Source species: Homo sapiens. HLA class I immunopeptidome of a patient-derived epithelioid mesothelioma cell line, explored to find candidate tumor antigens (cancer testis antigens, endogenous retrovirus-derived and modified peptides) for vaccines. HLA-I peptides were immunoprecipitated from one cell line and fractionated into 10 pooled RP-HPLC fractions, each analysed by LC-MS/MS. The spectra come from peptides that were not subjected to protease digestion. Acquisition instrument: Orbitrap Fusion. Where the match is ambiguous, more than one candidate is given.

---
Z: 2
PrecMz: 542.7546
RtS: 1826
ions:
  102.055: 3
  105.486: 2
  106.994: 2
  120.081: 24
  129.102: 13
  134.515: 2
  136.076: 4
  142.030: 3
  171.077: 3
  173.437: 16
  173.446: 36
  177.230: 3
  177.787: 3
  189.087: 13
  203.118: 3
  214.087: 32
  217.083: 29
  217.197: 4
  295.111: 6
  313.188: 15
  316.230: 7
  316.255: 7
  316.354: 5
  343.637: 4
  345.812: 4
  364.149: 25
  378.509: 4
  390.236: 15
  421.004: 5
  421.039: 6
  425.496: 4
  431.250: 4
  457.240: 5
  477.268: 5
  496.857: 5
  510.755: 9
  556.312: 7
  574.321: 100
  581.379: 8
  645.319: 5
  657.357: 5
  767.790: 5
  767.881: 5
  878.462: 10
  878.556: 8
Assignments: {"y(4)": 390.236, "y(5)": 477.268, "y(6)": 574.321, "b(2)": 217.083, "b(3)": 364.149, "y(6)-18": 556.312, "y(7)-64": 657.357, "a(2)": 189.087, "precursor-64^2+": 510.755, "int. FM(ox)": 295.111, "int. PSK": 313.188, "int. PSKGS": 457.240, "imm. E": 102.055, "imm. F": 120.081}
Assignment: SEFM(ox)PSKGSV (0.99)
Modifications: oxidation on M4
Molecular formula: C46H73N11O17S
Calculated monoisotopic mass: 1083.4907 Da
Error: +3.7 ppm
Matched intensity: 54%
Bond coverage: 5 of 9
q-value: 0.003
Observed mass: 1083.495 Da
Residues whose order the peaks leave open: S1-E2, K7-V10